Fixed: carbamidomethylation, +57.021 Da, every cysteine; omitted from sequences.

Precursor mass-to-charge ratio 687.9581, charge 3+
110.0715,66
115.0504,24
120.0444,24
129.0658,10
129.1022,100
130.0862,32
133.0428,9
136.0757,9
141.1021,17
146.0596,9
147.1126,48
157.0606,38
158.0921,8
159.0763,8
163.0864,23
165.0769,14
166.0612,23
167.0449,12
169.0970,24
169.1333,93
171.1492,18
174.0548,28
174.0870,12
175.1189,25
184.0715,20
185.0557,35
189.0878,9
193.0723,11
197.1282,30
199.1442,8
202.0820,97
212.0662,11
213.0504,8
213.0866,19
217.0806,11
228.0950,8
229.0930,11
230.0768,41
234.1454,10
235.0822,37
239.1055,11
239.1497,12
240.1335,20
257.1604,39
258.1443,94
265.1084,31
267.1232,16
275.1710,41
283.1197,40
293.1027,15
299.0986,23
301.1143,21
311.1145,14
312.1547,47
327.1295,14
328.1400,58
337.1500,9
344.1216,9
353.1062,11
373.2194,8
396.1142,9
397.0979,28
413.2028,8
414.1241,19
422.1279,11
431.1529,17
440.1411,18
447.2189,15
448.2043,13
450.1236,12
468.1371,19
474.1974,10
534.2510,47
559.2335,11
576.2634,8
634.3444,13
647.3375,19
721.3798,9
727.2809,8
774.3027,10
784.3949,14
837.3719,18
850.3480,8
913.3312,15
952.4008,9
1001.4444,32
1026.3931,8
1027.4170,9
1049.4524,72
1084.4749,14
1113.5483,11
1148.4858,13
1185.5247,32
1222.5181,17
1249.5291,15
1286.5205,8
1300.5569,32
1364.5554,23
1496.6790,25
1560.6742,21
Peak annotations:
- 147.1126: y1
- 275.1710: y2
- 447.2189: y4
- 534.2510: y5
- 647.3375: y6
- 784.3949: y7
- 1001.4444: y9
- 1148.4858: y10
- 1249.5291: y11
- 1364.5554: y12
- 1560.6742: y14
- 202.0820: b2
- 431.1529: b4
- 129.1022: y1-H2O
- 130.0862: y1-NH3
- 257.1604: y2-H2O
- 258.1443: y2-NH3
- 1185.5247: y11-CH4SO
- 1300.5569: y12-CH4SO
- 1496.6790: y14-CH4SO
- 184.0715: b2-H2O
- 185.0557: b2-NH3
- 299.0986: b3-NH3
- 414.1241: b4-NH3
- 174.0870: a2
- 301.1143: internal NDA
- 312.1547: internal PVD
- 344.1216: internal NND
- 413.2028: internal PVDT
- 110.0715: immonium H
- 133.0428: immonium C(cam)
Assignment: SNNDAPVDTM[Oxidation]GCHLSGDQK 0.99
Precursor mass error: -0.1 ppm | Explained intensity: 45% | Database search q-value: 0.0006 | Observed mass: 2060.852 Da

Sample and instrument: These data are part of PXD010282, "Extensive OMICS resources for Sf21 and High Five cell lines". Organisms in this study: Spodoptera frugiperda and Trichoplusia ni. Experimental condition: strain: Sf21; material: cells; extract: tryptic peptides, high pH reversed-phase prefractionated; method: MaxQuant Andromeda peak list, HCD FTMS. The digest was prepared with trypsin. The software merged each recognised isotope cluster into one peak at charge 1.